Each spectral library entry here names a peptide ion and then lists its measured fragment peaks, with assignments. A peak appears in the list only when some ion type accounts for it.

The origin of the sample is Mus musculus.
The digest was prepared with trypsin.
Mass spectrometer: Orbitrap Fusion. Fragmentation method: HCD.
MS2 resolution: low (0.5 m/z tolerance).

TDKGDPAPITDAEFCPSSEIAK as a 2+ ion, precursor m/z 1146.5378
129.1	30	y1-H2O
147.1	11	y1
218.2	23	y2
331.2	14	y3
384.2	6	b4-H2O
385.3	6	b4-NH3
402.2	11	b4
499.3	10	b5-H2O
517.2	100	b5
518.2	20	b5 13C
634.3	6	y6
667.4	11	b7-H2O
685.4	64	b7
686.4	23	b7 13C
731.5	29	y7
732.4	13	y7 13C
795.5	8	y15-H2O^2
804.7	16	y15^2
834.4	16	y8
888.8	25	y17^2
895.5	17	b9
896.5	12	b9 13C
946.2	13	y18^2
981.6	18	y9
982.6	14	y9 13C
1111.5	23	b11
1137.8	39	precursor-H2O^2
1181.6	23	y11
1311.6	11	b13
1397.7	16	y13
1398.7	13	y13 13C
Probability correct: 0.99

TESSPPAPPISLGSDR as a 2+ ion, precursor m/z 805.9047
175.1	9	y1
203.2	4	a2
231.1	9	b2
272.2	3	y2-H2O
300.2	4	b3-H2O
387.2	5	b4-H2O
434.3	3	y4
471.3	13	y9^2
484.1	4	b5-H2O
555.4	5	y11^2
599.4	3	b6
604.1	100	y12^2
634.5	7	y6
652.3	6	b7-H2O
670.4	8	b7
844.6	6	y8
941.5	30	y9
942.6	20	y9 13C
1012.6	3	y10
1109.6	15	y11
1110.6	13	y11 13C
1206.7	11	y12
1207.7	9	y12 13C
Probability correct: 0.99

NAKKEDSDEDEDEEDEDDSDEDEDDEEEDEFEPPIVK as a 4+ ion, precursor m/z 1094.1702
120.2	6	Imm-F
129.1	6	y1-H2O
147.1	9	y1
246.2	14	y2
277.2	15	y5^2 or b5-H2O^2
415.2	4	y7^2
425.3	5	b4-NH3
456.4	8	y4
535.4	4	y5-H2O
553.4	100	y5
554.4	40	y5 13C
631.6	8	b11^2
664.4	7	y6-H2O
682.5	22	y6
683.4	8	y6 13C
686.4	4	b6
688.8	9	b12^2
753.5	11	b13^2
818.0	12	b14^2
829.5	24	y7
830.5	15	y7 13C
875.6	9	b15^2
940.1	11	b16^2
958.6	8	y8
997.5	7	b17^2
1073.6	12	y9
1156.2	6	b20^2
1202.6	8	y10
1278.1	10	b22^2
Probability correct: 0.99

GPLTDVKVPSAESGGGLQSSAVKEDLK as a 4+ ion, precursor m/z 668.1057
127.1	31	a2
129.1	41	y1-H2O
147.1	20	y1
155.0	47	b2
240.1	12	a3
260.2	54	y2
268.2	14	b3
369.1	9	b4
375.2	9	y3
583.5	17	b6
621.0	28	y19^3
695.1	30	y14^2
738.6	47	y15^2
801.6	43	y24^3
810.5	29	b8
882.2	25	y18^2 or b19-H2O^2
921.6	20	y19-H2O^2
930.6	100	y19^2
976.6	23	y9
1104.6	11	y10
1105.5	8	y10 13C
Probability correct: 0.99